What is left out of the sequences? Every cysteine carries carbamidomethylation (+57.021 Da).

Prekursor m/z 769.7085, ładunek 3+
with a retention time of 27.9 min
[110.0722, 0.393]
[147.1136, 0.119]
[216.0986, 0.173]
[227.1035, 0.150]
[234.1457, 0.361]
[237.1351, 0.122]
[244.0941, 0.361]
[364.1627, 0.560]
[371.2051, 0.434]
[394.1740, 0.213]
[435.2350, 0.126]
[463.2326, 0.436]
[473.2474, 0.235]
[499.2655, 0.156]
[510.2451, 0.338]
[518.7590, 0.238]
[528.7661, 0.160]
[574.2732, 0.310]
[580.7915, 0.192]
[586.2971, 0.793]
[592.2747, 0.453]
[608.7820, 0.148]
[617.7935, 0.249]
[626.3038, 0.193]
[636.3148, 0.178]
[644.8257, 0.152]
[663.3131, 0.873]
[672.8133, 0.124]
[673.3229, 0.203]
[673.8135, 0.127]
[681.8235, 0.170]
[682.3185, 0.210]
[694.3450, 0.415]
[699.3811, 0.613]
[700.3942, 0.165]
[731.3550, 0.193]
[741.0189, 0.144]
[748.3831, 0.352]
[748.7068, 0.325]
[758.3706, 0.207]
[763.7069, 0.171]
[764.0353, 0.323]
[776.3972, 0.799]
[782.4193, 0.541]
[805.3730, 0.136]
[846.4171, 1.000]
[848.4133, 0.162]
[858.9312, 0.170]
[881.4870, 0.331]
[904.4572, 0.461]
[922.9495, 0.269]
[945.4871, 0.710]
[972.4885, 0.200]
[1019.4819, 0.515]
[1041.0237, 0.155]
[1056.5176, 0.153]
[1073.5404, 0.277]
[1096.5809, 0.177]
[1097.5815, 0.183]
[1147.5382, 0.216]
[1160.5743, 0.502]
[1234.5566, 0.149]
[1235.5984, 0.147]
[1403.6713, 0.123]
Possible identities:
1. PEHVEALQDQSQVM(+15.99)LSQHSK | high, 99%
Modifications: oxidation on M14; Theoretical neutral mass: 2306.0961 Da; Intensity explained: 83%; Measured neutral mass: 2306.104 Da; Residues whose order the peaks leave open: P1-E2
Peaks accounted for: y7 (846.4171), b6 (663.3131), b7 (776.3972), y5 (586.2971), y8 (945.4871), y6 (699.3811), b3 (364.1627), y7-CH4SO (782.4193), b9 (1019.4819), y10 (1160.5743), b8 (904.4572), b5 (592.2747), b4 (463.2326), y3 (371.2051), y18+++ (694.3450), imm(H) (110.0722), internal-QD (244.0941), y2 (234.1457), b9++ (510.2451), y8-CH4SO (881.4870), precursor-NH3+++ (764.0353), b10++ (574.2732), y9 (1073.5404), y16++ (922.9495), b11++ (617.7935), y8++ (473.2474), b10 (1147.5382), y17++ (972.4885), b13++ (731.3550), y10++ (580.7915), y10-CH4SO 13C (1097.5815), y11-NH3++ (636.3148), y10-CH4SO (1096.5809), internal-QS (216.0986), precursor-H2O+++ (763.7069), b12++ (681.8235), y9-NH3++ (528.7661), y4 (499.2655), y9-NH3 (1056.5176), y11++ (644.8257), b2 (227.1035), b11-H2O++ (608.7820), a4 (435.2350), b12-H2O++ (672.8133), y12 (1403.6713), internal-HV (237.1351), y1 (147.1136)

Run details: Sample origin: Homo sapiens. Which fragmentation method? HCD.